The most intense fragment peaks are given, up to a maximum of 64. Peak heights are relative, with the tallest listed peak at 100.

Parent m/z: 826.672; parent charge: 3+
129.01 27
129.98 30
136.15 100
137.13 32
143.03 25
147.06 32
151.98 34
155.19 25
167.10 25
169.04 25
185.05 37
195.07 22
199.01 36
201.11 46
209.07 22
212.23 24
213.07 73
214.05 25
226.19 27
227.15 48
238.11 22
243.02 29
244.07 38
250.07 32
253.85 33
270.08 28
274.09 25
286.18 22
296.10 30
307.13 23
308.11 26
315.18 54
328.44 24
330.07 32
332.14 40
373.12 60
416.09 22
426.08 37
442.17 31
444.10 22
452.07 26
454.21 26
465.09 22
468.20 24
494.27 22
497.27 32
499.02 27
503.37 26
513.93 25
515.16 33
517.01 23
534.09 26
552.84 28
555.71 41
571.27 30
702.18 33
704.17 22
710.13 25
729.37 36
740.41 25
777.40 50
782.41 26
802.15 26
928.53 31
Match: AAGDTVVIENSDIS[Phospho]PEMES[Phospho]PEK (confidence 0.90); AAGDTVVIENS[Phospho]DISPEMES[Phospho]PEK (confidence 0.10)
PTMs: phosphorylation on S14 and phosphorylation on S19 | Molecular formula: C96H158N24O46P2S | Intensity explained: 18% | Bonds covered: 7 of 21 | Source protein: Kinectin (Ktn1, Q61595) | Precursor neutral mass: 2476.994 Da
Interpreted peaks under the best match:
147.06,y1
373.12,y3
513.93,y8++
143.03,b2
315.18,b4
416.09,b5
515.16,b6
129.01,y1-H2O
442.17,y4-H3PO4
571.27,y5-H3PO4
465.09,y7++ or y8-H3PO4++

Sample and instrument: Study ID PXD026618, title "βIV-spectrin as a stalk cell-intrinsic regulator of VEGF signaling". This sample is of Mus musculus origin. Sample conditions: material: endothelial cells; extract: phosphopeptide enrichment, TiO2. Which instrument? Orbitrap Fusion Lumos. Fragment m/z values are accurate only to about 0.5.